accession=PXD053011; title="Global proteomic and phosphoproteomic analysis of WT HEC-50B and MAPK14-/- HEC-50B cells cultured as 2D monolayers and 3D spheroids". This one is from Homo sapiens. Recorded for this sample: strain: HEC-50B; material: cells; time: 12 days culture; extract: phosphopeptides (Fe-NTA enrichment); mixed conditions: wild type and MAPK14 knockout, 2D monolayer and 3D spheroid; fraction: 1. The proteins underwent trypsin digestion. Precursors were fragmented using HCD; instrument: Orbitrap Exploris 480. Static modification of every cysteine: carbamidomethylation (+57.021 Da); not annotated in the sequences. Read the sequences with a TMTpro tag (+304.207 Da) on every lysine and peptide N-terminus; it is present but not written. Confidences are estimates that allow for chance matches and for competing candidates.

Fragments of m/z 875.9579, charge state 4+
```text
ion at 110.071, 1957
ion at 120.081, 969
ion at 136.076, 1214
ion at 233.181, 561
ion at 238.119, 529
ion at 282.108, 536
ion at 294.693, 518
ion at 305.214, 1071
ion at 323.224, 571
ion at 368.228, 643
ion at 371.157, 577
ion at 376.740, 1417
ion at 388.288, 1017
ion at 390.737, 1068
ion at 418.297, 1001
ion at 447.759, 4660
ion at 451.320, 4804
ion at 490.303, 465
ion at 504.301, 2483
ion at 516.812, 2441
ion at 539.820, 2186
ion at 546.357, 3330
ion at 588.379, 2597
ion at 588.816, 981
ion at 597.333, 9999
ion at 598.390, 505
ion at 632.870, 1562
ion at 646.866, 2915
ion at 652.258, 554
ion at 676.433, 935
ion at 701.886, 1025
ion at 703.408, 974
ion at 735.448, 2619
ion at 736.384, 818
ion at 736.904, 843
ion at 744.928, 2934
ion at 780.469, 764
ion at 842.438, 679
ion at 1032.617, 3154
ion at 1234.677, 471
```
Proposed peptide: LQPHNLADVLTVNPDS(+79.97)PASDPTVFHK
Assignment confidence: 90%
Competing matches: LQPHNLADVLT(+79.97)VNPDSPASDPTVFHK, probability 5%
PTMs: phosphorylation on S16; Calculated mass: 3499.7998 Da; Share of listed intensity explained: 83%; Cleavages seen: 15 of 25; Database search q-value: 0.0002; Protein match: Non-receptor tyrosine-protein kinase TYK2 (TYK2, P29597); Residues: 869-894; Taxon: Homo sapiens; Precursor neutral mass: 3499.802 Da
Ions assigned for the first candidate: 597.333 -> b8++; 451.320 -> y1; 447.759 -> b5++; 546.357 -> b2; 1032.617 -> y6; 744.928 -> b11-H2O++; 646.866 -> b9++; 735.448 -> y3; 588.379 -> y2; 504.301 -> b6++; 516.812 -> y6++; 539.820 -> b7++; 110.071 -> immonium H; 305.214 -> whole tag; 390.737 -> b4++; 701.886 -> y10++; 418.297 -> b1; 588.816 -> b8-NH3++; 703.408 -> b10++; 120.081 -> immonium F; 780.469 -> b4; 842.438 -> y13-H3PO4++; 368.228 -> y3++; 371.157 -> int PASD; 294.693 -> y2++; 1234.677 -> y8